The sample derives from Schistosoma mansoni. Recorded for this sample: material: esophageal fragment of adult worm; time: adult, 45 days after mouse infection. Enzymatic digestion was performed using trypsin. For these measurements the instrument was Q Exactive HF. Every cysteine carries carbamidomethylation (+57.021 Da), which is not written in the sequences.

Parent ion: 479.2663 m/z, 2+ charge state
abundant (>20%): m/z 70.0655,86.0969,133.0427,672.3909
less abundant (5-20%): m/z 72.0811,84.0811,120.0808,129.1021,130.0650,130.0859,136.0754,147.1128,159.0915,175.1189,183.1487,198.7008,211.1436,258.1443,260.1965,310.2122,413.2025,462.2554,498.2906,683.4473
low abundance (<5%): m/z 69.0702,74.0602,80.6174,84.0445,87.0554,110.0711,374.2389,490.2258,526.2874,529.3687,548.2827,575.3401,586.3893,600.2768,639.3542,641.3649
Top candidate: DGIPLSDLK, probability 0.99
Formula: C42H72N10O15; Calculated mass: 956.5179 Da; Mass error: +0.2 ppm; Explained intensity: 63%; Taxon: Schistosoma mansoni; Order not fixed by the main ion series: D1-I3, S6-D7
Matched peaks: 86.0969 (immonium L/I), 672.3909 (y6), 70.0655 (immonium P), 413.2025 (internal PLSD), 129.1021 (y1-H2O), 260.1965 (y2), 147.1128 (y1), 211.1436 (internal IP), 462.2554 (y4), 84.0811 (immonium K-NH3), 183.1487 (internal IP-CO), 130.0859 (y1-NH3), 258.1443 (a3), 575.3401 (y5), 526.2874 (internal PLSDL)